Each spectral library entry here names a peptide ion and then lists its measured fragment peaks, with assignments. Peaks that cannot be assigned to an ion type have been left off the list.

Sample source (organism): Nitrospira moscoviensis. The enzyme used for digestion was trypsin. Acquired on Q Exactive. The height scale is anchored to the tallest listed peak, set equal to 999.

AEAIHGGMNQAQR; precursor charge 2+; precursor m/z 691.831
110.071 659 imm(H)
175.118 309 y1
195.087 158 internal HG
201.086 476 b2
272.123 520 b3
499.727 789 y9++
804.373 259 y7
861.391 999 y8
998.440 598 y9
Conf.: 99%

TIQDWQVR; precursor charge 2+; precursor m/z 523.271
74.061 93 a1
84.045 146 imm(Q-NH3)
86.097 999 imm(L/I)
88.039 38 imm(D)
101.071 267 imm(Q)
112.087 73 imm(R-NH3)
158.092 59 y1-NH3
159.091 83 imm(W)
175.118 252 y1
187.143 760 a2
215.138 57 b2
242.149 33 internal IQ
274.186 35 y2
402.242 40 y3
407.205 50 y6-H2O++
588.319 195 y4
703.347 99 y5
814.384 52 y6-NH3
831.409 192 y6
Conf.: 99%

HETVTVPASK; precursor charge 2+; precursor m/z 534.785
84.081 168 imm(K-NH3)
101.108 24 imm(K)
110.071 999 imm(H)
129.102 273 y1-H2O
130.086 96 y1-NH3
141.101 42 internal PA-CO
147.112 201 y1
169.097 105 internal PA
173.128 29 internal TV-CO
201.123 33 internal TV
216.133 131 y2-H2O
234.144 366 y2
239.113 221 a2
249.097 167 b2-H2O
256.127 129 internal PAS
267.107 597 b2
284.160 61 internal TVT-H2O
302.171 40 internal TVT
305.180 70 y3
325.168 25 b6-H2O++
350.145 25 b3-H2O
368.155 79 b3
384.223 95 y4-H2O
402.233 867 y4
431.208 27 internal ETVT
449.212 37 b4-H2O
467.222 47 b4
501.302 40 y5
525.780 49 precursor-H2O++
550.259 115 b5-H2O
568.273 74 b5
602.347 58 y6
639.339 32 a6
649.328 160 b6-H2O
667.336 145 b6
701.411 36 y7
802.463 133 y8
931.500 51 y9
Conf.: 99%